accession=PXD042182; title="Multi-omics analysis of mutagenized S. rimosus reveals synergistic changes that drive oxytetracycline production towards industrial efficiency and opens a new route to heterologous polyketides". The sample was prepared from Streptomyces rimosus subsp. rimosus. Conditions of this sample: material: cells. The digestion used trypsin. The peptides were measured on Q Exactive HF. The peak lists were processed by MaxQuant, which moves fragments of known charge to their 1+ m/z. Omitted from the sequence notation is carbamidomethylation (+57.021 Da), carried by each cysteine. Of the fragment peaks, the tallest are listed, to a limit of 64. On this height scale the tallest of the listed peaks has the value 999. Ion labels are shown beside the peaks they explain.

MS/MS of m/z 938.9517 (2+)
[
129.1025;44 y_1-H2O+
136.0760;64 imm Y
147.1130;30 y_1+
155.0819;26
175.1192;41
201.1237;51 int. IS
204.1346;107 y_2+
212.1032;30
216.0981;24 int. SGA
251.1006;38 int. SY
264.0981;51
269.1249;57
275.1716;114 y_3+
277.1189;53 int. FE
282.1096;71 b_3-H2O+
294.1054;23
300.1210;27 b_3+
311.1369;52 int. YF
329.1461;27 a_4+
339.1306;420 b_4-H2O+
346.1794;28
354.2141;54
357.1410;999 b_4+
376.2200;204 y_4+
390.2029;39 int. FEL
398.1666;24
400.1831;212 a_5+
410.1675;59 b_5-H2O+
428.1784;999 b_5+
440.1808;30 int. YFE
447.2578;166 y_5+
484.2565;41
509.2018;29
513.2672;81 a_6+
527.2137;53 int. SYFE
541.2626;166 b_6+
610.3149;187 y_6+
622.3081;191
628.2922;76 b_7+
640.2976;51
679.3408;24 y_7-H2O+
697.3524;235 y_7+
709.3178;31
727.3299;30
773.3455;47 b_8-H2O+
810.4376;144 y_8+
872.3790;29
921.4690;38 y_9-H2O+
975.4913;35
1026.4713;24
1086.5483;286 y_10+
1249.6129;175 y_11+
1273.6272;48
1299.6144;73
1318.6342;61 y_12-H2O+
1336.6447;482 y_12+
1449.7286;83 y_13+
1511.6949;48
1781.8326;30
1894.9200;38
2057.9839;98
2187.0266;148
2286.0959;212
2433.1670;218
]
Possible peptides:
- [-17.0265]-QTSGAISYFELSYATAGK 0.99
Mods: cyclisation to pyroglutamate on the N-terminus
Molecular formula: C85H125N19O29
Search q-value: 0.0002
From protein: Phosphate-binding protein (pstS1, A0ABY3Z5U7)
Taxon: Streptomyces rimosus
Neutral mass: 1875.889 Da